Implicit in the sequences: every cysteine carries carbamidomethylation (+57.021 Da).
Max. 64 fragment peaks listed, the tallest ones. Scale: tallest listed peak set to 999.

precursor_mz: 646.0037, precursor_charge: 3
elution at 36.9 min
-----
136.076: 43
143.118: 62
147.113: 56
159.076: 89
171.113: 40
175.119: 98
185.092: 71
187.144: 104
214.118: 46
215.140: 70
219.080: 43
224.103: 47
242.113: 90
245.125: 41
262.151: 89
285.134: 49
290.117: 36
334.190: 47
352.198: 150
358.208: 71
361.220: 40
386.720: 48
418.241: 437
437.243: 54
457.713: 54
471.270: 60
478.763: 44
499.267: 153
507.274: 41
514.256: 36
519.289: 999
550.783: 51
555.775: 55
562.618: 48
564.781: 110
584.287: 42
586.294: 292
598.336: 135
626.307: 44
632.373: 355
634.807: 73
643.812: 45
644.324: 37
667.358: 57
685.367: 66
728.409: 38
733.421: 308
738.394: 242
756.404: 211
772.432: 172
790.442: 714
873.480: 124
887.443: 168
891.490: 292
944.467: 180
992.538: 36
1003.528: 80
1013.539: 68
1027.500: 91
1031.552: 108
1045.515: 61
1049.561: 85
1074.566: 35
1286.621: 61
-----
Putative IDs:
* ITHFVSAMGTTGTITGVSR, 0.99
Chemical formula: C83H138N24O27S
Error: +0.5 ppm
From protein: Cysteine synthase (cysK1, Q0KDG7)
Residues: 172-190
Species: Cupriavidus necator
Measured neutral mass: 1934.989 Da
Residues whose order the peaks leave open: I1-T2
Identified fragments: 159.076 -> int SA | 175.119 -> y1 | 187.144 -> a2 | 215.140 -> b2 | 245.125 -> y2-17 | 262.151 -> y2 | 285.134 -> int HF | 290.117 -> int SAM | 334.190 -> b3-18 | 352.198 -> b3 | 358.208 -> y7-18^2+ | 361.220 -> y3 | 386.720 -> y8-18^2+ | 418.241 -> y4 | 437.243 -> y9-18^2+ | 471.270 -> a4 | 499.267 -> b4 | 514.256 -> b10-18^2+ | 519.289 -> y5 | 564.781 -> b11-18^2+ | 598.336 -> b5 | 632.373 -> y6 | 643.812 -> b13-18^2+ | 667.358 -> b6-18 | 685.367 -> b6 | 728.409 -> a7 | 733.421 -> y7 | 738.394 -> b7-18 | 756.404 -> b7 | 772.432 -> y8-18 | 790.442 -> y8 | 873.480 -> y9-18 | 887.443 -> b8 | 891.490 -> y9 | 944.467 -> b9 | 992.538 -> y10 | 1027.500 -> b10-18 | 1031.552 -> y11-18 | 1045.515 -> b10 | 1049.561 -> y11 | 1286.621 -> b13-18

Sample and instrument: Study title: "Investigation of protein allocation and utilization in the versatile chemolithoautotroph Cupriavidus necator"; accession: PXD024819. Source organism: Cupriavidus necator H16. Experimental condition: strain: H16 (DSM 428); genome: GCA_000009285.2; material: whole cells; setting: chemostat steady state; medium: minimal medium, ammonium limitation (fructose carbon source); dilution rate: 0.25 per hour. Proteolysis was carried out with trypsin. The spectra come from Q Exactive HF, and fragmentation was by HCD.